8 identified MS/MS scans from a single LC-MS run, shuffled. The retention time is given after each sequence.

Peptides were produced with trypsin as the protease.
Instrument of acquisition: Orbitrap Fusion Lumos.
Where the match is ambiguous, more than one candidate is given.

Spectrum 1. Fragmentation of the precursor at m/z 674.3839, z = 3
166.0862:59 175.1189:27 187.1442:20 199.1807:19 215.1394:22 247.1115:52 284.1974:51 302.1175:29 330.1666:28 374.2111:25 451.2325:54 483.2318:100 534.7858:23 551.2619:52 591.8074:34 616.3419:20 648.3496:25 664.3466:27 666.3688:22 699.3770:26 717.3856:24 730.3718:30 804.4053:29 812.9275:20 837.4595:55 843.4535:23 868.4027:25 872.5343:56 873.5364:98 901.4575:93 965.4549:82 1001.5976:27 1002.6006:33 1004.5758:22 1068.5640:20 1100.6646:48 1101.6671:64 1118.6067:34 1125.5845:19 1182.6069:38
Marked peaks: 175.1189 -> y1, 284.1974 -> b3, 330.1666 -> y5^2+, 534.7858 -> y9^2+, 591.8074 -> y11^2+, 648.3496 -> y12^2+, 666.3688 -> y6-CH4SO, 730.3718 -> y6, 812.9275 -> y15^2+, 843.4535 -> y7, 1068.5640 -> y9, 1118.6067 -> y11-CH4SO, 1125.5845 -> y10, 1182.6069 -> y11
Leading candidate: LGLLTLDLGGPQLAM[Oxidation]HSIR
Confidence: probable
tR = 55.7 min

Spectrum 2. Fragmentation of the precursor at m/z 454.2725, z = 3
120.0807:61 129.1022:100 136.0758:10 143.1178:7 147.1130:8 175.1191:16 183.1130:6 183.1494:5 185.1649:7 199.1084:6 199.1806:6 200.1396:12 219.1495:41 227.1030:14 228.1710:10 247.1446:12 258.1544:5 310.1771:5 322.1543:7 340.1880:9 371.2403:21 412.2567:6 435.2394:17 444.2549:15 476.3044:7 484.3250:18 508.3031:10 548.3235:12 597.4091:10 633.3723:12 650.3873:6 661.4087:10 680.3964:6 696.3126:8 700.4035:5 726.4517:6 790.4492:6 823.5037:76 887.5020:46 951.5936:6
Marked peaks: 120.0807 -> F immonium, 175.1191 -> y1, 219.1495 -> a2, 247.1446 -> b2, 258.1544 -> y2-CH4SO, 322.1543 -> y2, 340.1880 -> internal PEI, 371.2403 -> y3-CH4SO, 412.2567 -> y7-CH4SO^2+, 435.2394 -> y3, 444.2549 -> y7^2+, 476.3044 -> y8-CH4SO^2+, 484.3250 -> y4-CH4SO, 508.3031 -> y8^2+, 548.3235 -> y4, 597.4091 -> y5-CH4SO, 661.4087 -> y5, 700.4035 -> b6, 726.4517 -> y6-CH4SO, 790.4492 -> y6, 823.5037 -> y7-CH4SO, 887.5020 -> y7, 951.5936 -> y8-CH4SO
Leading candidate: VFVKPEIIIM[Oxidation]R
Confidence: confident
tR = 39.8 min

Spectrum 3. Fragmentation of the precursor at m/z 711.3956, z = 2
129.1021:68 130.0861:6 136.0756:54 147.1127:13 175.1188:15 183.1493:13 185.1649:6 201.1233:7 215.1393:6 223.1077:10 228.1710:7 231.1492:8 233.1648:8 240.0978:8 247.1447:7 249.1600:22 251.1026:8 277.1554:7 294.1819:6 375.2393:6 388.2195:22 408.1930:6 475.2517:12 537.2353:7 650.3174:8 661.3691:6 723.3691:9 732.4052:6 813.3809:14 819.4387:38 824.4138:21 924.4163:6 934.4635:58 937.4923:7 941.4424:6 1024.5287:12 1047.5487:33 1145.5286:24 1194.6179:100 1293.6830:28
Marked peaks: 175.1188 -> y1, 228.1710 -> b2, 247.1447 -> internal VF, 375.2393 -> b3, 475.2517 -> internal VFID, 661.3691 -> y5, 732.4052 -> y6, 819.4387 -> y7, 934.4635 -> y8, 1047.5487 -> y9, 1194.6179 -> y10, 1293.6830 -> y11
Leading candidate: KVFIDSAIEMLR
Confidence: confident
tR = 51.2 min

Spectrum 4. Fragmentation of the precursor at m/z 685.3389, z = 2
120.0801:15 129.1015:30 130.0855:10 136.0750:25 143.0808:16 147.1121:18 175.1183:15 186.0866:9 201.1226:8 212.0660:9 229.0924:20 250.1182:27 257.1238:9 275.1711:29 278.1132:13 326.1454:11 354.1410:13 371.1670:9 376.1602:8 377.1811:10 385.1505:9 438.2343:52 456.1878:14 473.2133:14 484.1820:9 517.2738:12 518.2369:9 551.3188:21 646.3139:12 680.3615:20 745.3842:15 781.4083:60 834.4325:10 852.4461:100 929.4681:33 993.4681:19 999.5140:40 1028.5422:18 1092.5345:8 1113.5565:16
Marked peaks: 120.0801 -> F immonium, 129.1015 -> y1-H2O, 130.0855 -> y1-NH3, 136.0750 -> Y immonium, 143.0808 -> b2, 147.1121 -> y1, 186.0866 -> internal AN, 201.1226 -> y2-NH3, 229.0924 -> internal NN, 257.1238 -> b3, 275.1711 -> y3, 354.1410 -> b4-NH3, 371.1670 -> b4, 376.1602 -> internal NNF, 438.2343 -> y4, 518.2369 -> b5, 551.3188 -> y5, 680.3615 -> y6, 781.4083 -> y7, 834.4325 -> y8-H2O, 852.4461 -> y8, 999.5140 -> y9, 1113.5565 -> y10
Leading candidate: AANNFATEIYGAK
Confidence: confident
tR = 39.2 min

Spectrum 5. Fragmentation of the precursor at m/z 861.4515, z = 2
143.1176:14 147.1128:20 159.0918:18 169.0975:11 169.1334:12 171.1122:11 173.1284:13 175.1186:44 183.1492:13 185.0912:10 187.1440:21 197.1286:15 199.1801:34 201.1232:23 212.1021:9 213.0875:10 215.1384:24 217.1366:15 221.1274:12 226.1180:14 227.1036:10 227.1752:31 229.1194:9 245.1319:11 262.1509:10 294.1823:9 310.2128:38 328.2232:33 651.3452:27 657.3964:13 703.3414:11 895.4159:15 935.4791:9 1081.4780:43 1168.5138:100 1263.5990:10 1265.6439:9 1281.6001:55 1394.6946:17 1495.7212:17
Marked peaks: 173.1284 -> internal LS-CO, 175.1186 -> y1, 187.1440 -> internal LT-CO, 197.1286 -> internal LT-H2O, 199.1801 -> a2, 201.1232 -> internal LS, 215.1384 -> internal LT, 227.1752 -> b2, 262.1509 -> y2, 310.2128 -> b3-H2O, 328.2232 -> b3, 651.3452 -> y5, 895.4159 -> y7, 1081.4780 -> y9, 1168.5138 -> y10, 1281.6001 -> y11, 1495.7212 -> y13
Leading candidate: LLTLLSGEEDFELSR
Confidence: confident
tR = 60.3 min

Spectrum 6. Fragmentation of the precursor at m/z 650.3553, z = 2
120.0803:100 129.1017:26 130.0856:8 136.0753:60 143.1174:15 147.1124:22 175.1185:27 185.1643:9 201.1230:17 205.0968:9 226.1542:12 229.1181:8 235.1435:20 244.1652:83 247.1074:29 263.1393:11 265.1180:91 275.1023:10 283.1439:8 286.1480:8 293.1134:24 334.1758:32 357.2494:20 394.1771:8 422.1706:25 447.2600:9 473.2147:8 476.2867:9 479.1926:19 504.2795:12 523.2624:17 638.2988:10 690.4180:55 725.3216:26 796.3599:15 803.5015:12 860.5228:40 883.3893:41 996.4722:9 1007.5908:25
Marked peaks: 120.0803 -> F immonium, 129.1017 -> y1-H2O, 130.0856 -> y1-NH3, 136.0753 -> Y immonium, 147.1124 -> y1, 205.0968 -> internal FG, 226.1542 -> y2-H2O, 244.1652 -> y2, 265.1180 -> a2, 275.1023 -> b2-H2O, 293.1134 -> b2, 334.1758 -> internal IGY, 357.2494 -> y3, 422.1706 -> b3-H2O, 447.2600 -> internal IGYL, 479.1926 -> b4-H2O, 690.4180 -> y6, 803.5015 -> y7, 860.5228 -> y8, 1007.5908 -> y9
Leading candidate: EYFGIGYLLPK
Confidence: confident
tR = 60.5 min

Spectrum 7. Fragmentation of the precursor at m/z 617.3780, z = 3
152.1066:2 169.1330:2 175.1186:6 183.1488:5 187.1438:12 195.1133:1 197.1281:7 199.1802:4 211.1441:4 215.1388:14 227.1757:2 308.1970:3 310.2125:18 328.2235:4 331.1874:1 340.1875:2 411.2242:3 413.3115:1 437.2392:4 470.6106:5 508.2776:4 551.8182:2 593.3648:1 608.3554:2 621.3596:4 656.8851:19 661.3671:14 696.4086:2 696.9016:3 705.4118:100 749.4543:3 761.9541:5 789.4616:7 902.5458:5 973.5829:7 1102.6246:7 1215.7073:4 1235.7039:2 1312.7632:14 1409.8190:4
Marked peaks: 175.1186 -> y1, 183.1488 -> internal LP-CO, 187.1438 -> a2, 195.1133 -> internal PP, 197.1281 -> b2-H2O, 199.1802 -> internal IL-CO, 211.1441 -> internal LP, 215.1388 -> b2, 227.1757 -> internal IL, 308.1970 -> internal LPP, 310.2125 -> b3-H2O, 328.2235 -> b3, 331.1874 -> y5^2+, 340.1875 -> internal PIE, 411.2242 -> internal PIEA, 437.2392 -> internal PPIE, 508.2776 -> internal PPIEA, 551.8182 -> y9^2+, 608.3554 -> y10^2+, 621.3596 -> internal PPIEAL, 656.8851 -> y11^2+, 661.3671 -> y5, 696.4086 -> y12-H2O^2+, 696.9016 -> y12-NH3^2+, 705.4118 -> y12^2+, 761.9541 -> y13^2+, 789.4616 -> y6, 902.5458 -> y7, 973.5829 -> y8, 1102.6246 -> y9, 1215.7073 -> y10, 1312.7632 -> y11, 1409.8190 -> y12
Leading candidate: LTILPPIEALKPLFER
Confidence: confident
tR = 67.3 min

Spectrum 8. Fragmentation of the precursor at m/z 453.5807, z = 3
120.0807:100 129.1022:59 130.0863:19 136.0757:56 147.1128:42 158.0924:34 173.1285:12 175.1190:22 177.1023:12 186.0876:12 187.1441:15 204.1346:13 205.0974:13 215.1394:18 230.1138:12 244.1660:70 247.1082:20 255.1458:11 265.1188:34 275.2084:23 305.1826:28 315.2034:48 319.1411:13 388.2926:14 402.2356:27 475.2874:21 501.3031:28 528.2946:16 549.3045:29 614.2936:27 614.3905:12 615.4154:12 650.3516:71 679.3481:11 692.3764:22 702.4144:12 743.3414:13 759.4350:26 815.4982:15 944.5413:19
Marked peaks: 129.1022 -> y1-H2O, 130.0863 -> y1-NH3, 147.1128 -> y1, 158.0924 -> a2, 186.0876 -> b2, 275.2084 -> y2, 388.2926 -> y3, 528.2946 -> y9-NH3^2+, 615.4154 -> y5, 815.4982 -> y7, 944.5413 -> y8
Leading candidate: NATQEAENLIKK
Confidence: confident
tR = 30.6 min